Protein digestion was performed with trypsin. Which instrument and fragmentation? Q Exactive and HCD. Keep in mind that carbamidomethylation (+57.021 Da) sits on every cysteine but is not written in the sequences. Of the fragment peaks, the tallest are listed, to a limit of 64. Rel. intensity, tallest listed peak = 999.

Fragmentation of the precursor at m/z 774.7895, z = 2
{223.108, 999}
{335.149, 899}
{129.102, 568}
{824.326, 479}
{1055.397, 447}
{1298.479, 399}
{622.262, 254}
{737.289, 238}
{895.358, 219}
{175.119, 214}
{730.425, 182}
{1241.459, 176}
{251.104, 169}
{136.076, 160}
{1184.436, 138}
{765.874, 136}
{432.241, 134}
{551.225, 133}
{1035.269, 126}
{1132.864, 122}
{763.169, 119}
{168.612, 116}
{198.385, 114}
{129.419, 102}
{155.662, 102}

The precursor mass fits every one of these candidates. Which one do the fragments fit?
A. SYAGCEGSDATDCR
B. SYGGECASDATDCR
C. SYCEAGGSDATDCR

B fits best.

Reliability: confident, 99%
Marked peaks: {"136.076": "Y immonium", "175.119": "y1", "223.108": "a2", "251.104": "b2", "335.149": "y2", "551.225": "y4", "622.262": "y5", "737.289": "y6", "824.326": "y7", "895.358": "y8", "1055.397": "y9", "1184.436": "y10", "1241.459": "y11", "1298.479": "y12"}